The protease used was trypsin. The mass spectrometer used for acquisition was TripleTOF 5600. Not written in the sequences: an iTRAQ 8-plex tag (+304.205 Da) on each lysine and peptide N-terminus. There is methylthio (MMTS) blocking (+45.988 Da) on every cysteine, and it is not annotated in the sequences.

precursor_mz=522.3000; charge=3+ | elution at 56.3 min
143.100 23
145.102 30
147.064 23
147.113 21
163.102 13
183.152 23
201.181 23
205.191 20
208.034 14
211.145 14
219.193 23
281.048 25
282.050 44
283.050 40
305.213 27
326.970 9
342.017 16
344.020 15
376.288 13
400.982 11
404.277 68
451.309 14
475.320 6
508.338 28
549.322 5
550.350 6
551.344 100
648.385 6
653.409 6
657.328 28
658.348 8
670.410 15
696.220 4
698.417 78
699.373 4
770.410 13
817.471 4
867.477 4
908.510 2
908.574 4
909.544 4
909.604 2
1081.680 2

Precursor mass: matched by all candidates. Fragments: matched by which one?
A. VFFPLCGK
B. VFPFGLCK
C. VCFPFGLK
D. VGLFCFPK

Answer: A (VFFPLCGK).

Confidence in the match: 99%
Ions assigned:
305.21 whole tag
376.29 a1
404.28 b1
451.31 y1
508.34 y2
551.34 b2
657.33 y3
670.41 a3
698.42 b3
770.41 y4
867.48 y5